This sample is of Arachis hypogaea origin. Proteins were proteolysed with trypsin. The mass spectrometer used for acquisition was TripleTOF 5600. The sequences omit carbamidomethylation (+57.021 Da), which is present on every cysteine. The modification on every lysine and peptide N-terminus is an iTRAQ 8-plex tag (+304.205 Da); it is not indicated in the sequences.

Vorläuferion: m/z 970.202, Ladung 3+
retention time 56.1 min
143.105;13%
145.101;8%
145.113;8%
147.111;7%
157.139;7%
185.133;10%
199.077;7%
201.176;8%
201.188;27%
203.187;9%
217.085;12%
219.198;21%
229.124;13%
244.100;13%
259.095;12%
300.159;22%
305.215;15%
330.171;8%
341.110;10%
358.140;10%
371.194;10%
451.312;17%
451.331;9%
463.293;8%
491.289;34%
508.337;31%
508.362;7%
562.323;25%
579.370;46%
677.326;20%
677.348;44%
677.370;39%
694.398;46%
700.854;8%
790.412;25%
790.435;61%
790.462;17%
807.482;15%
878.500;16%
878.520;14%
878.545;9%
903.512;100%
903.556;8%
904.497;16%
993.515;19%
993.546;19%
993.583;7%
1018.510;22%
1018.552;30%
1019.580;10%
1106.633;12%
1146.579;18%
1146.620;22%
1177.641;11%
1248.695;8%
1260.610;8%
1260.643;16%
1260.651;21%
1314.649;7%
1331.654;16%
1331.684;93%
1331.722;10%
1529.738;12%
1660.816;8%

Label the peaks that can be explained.
451.312 -> y1+ | 463.293 -> a1+ | 491.289 -> b1+ | 508.337 -> y2+ | 562.323 -> b2+ | 579.370 -> y3+ | 677.348 -> b3+ | 677.370 -> y4-NH3+ | 694.398 -> y4+ | 790.435 -> b4+ | 790.462 -> y5-NH3+ | 807.482 -> y5+ | 878.520 -> y6+ | 903.512 -> b5+ | 993.546 -> y7+ | 1018.552 -> b6+ | 1106.633 -> y8+ | 1146.620 -> b7+ | 1248.695 -> y10+ | 1260.651 -> b8+ | 1314.649 -> b9-NH3+ | 1331.684 -> b9+ | 1529.738 -> b11-H2O+ | 1660.816 -> b12+

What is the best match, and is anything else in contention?
  WADLIDQNASELAALDAIDAGK: 0.99

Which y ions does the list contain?
y1, y2, y3, y4, y5, y6, y7, y8 and y10.